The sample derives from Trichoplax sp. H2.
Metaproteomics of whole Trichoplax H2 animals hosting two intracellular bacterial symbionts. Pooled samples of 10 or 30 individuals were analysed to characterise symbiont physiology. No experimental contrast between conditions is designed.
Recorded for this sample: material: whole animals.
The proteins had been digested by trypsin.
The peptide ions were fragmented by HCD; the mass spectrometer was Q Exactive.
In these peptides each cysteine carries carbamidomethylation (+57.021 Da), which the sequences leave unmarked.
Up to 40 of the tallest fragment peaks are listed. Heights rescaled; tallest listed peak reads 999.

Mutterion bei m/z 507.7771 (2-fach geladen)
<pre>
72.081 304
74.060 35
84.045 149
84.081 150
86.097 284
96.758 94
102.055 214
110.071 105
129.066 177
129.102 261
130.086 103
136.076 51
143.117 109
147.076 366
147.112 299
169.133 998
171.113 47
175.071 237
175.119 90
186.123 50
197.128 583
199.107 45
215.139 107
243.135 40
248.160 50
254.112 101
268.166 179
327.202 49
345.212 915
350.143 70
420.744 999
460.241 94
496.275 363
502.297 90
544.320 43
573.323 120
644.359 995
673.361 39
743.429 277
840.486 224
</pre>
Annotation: y1 +K at 147.112, y2 +T at 248.160, y3 +P at 345.212, y4 +D at 460.241, y5 +L at 573.323, y6 +A at 644.359, y7 +V at 743.429, y8 +P at 840.486, y8^2 at 420.744, b2 +SS at 175.071, y1-H2O at 129.102, y1-NH3 at 130.086, y3-H2O at 327.202, b3-H2O at 254.112, a2 at 147.076, int. VA-CO at 143.117, int. PV-CO at 169.133, int. VA at 171.113, int. PV at 197.128, int. PT at 199.107, int. PVA at 268.166, int. PVALD at 496.275, immonium V at 72.081, immonium T at 74.060, immonium K-NH3 at 84.081, immonium L/I at 86.097
Match: SSPVALDPTK (almost certain, 99%)
Elemental formula: C44H75N11O16
Theoretical neutral mass: 1013.5393 Da
Cleavages seen: 8 of 9
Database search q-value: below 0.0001
Precursor neutral mass: 1013.540 Da
Order not fixed by the main ion series: none